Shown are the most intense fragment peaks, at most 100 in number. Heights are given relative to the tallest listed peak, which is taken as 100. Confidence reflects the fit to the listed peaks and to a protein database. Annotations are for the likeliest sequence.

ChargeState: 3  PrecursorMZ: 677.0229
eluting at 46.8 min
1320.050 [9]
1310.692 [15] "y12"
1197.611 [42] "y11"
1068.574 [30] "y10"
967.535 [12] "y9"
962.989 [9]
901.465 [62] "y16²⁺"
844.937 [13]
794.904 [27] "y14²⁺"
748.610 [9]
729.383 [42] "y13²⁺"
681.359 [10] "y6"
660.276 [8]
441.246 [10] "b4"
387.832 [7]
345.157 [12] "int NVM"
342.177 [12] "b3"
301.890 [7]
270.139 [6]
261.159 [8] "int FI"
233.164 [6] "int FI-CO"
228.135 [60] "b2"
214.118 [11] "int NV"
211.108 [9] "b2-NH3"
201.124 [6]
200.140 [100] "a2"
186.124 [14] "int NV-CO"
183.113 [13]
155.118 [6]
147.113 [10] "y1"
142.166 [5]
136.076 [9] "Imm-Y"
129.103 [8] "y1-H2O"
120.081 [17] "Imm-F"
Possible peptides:
#1 NLNVMFIETSAKTGYNVK - almost certain, 99%
Modifications: none
Formula: C90H145N23O28S
Precursor error: +5.8 ppm
Bond coverage: 10 of 17
Protein: Ras-related protein Rab-41 (RAB41, Q5JT25)
Location: 165-182
Species: Homo sapiens

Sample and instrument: Taxonomy: Homo sapiens. The peptides result from digestion with trypsin. Fragmented by HCD.